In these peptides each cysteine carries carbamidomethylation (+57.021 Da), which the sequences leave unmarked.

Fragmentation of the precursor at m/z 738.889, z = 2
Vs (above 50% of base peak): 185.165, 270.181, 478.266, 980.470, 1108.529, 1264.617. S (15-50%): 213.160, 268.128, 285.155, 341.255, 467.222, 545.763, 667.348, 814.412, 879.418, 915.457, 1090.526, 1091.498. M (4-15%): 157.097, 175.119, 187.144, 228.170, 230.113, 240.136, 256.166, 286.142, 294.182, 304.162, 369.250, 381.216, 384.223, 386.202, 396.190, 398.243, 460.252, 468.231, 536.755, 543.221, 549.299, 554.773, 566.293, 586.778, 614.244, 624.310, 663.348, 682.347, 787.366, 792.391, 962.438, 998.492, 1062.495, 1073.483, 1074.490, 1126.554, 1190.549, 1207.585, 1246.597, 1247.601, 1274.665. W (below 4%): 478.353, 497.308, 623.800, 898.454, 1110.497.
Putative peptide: IVGVQTSENAPSFK
Certainty: 99%
PTMs: none; Calculated mass: 1475.7620 Da; Share of listed intensity explained: 72%; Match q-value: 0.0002; Residues whose order the peaks leave open: F13-K14
Peak identities: 185.165 [a2]; 1264.617 [y12]; 980.470 [y9]; 270.181 [b3]; 1108.529 [y10]; 478.266 [y4]; 213.160 [b2]; 1091.498 [y10-NH3]; 879.418 [y8]; 341.255 [a4]; 545.763 [y10-H2O^2]; 285.155 [int GVQ]; 1090.526 [y10-H2O]; 549.299 [y5]; 157.097 [int VG]; 663.348 [y6]; 792.391 [y7]; 1247.601 [y12-NH3]; 369.250 [b4]; 381.216 [y3]; 256.166 [int VGV]; 554.773 [y10^2]; 230.113 [int QT]; 384.223 [int VGVQ]; 294.182 [y2]; 682.347 [y13^2]; 460.252 [y4-H2O]; 1246.597 [y12-H2O]; 386.202 [int GVQT]; 497.308 [b5]

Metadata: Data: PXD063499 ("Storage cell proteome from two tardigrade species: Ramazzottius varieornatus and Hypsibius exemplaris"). Organisms in this study: Ramazzottius varieornatus and Hypsibius exemplaris. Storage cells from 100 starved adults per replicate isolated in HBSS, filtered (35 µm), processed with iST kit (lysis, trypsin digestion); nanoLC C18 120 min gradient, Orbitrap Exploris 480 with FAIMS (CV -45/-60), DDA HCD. Proteolysis: trypsin. Run on Orbitrap Exploris 480, fragmented with HCD.